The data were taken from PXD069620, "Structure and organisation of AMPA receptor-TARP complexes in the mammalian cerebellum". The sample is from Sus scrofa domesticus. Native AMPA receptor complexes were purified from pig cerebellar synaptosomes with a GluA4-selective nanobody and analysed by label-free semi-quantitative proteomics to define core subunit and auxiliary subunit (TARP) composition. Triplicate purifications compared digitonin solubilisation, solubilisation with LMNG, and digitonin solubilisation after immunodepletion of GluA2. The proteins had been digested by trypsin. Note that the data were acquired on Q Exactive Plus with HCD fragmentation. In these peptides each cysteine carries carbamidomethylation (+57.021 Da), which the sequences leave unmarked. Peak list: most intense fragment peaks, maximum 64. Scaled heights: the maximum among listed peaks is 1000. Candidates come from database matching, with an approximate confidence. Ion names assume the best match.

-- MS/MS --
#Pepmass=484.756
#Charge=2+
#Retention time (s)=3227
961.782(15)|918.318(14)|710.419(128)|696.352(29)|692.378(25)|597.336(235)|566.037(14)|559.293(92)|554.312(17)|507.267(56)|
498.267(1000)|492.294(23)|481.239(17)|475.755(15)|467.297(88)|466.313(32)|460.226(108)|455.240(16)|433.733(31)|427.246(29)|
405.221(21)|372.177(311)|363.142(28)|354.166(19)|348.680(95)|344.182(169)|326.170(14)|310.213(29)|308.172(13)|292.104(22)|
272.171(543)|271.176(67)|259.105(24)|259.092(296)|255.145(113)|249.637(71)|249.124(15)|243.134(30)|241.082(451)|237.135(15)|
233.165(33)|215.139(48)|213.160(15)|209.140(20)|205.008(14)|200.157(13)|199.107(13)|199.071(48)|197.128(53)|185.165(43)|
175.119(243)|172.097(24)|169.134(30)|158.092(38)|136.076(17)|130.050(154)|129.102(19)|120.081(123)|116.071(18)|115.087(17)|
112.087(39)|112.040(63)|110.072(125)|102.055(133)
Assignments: 175.12 (y1 +R), 272.17 (y2 +P), 498.27 (y4 +PE), 249.64 (y4++), 597.34 (y5 +V), 710.42 (y6 +L), 130.05 (b1 +[+42.0106]-S), 259.09 (b2 +E), 372.18 (b3 +L), 158.09 (y1-NH3), 255.15 (y2-NH3), 481.24 (y4-NH3), 241.08 (b2-H2O), 354.17 (b3-H2O), 102.06 (a1), 344.18 (a3), 475.76 (precursor-H2O++), 169.13 (internal VP-CO), 185.17 (internal LV-CO), 197.13 (internal VP), 213.16 (internal LV), 215.14 (internal EL-CO), 243.13 (internal EL), 310.21 (internal LVP), 326.17 (internal VPE), 112.09 (R-NH3 immonium)
What it could be: {"[+42.0106]-SELVPEPR": 0.99}
Modified residues: acetylation on the N-terminus | Elemental formula: C42H69N11O15 | Calculated mass: 967.4975 Da | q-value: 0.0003 | Residues whose order the peaks leave open: P5-E6